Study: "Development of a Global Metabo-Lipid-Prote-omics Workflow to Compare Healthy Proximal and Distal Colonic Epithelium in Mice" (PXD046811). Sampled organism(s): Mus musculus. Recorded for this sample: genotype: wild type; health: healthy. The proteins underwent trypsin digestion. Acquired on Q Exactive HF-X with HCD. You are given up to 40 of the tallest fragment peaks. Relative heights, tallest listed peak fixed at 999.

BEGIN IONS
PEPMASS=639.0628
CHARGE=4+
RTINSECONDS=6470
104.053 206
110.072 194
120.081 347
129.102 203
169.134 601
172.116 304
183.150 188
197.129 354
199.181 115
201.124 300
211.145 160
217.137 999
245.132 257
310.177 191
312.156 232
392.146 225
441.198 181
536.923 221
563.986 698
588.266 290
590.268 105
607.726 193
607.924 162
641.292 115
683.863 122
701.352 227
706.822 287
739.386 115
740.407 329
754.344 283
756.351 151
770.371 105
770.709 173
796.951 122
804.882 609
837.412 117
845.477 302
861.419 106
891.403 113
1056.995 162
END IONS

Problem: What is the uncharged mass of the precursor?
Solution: 2552.222 Da, where the mass equals 4 times (m/z − 1.00728).

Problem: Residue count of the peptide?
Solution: 21 residues in total.

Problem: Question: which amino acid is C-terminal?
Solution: K, lysine.

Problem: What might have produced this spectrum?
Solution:
#1 MLPVDEFLPVMFDKHPMSEYK | very high, 99%

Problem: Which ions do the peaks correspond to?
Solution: imm. M at 104.05, imm. H at 110.07, imm. F at 120.08, y1-H2O at 129.10, internal-PV-CO at 169.13, internal-LP-CO at 183.15, internal-PV at 197.13, internal-LP at 211.15, a2 at 217.14, b2 at 245.13, y2 at 310.18, internal-PVD at 312.16, internal-DEF at 392.15, internal-PVDE at 441.20, y13(3+) at 536.92, internal-PVDEF at 588.27, internal-PVMFD at 590.27, internal-PVDEFL at 701.35, y11(2+) at 706.82, y6 at 754.34, y12(2+) at 756.35, y19(3+) at 770.37, y19(3+) 13C at 770.71, y13(2+) at 804.88, y14(2+) at 861.42, y7 at 891.40, y17(2+) at 1057.00

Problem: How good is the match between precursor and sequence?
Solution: The computed m/z is 639.0611; the error is therefore +2.6 ppm.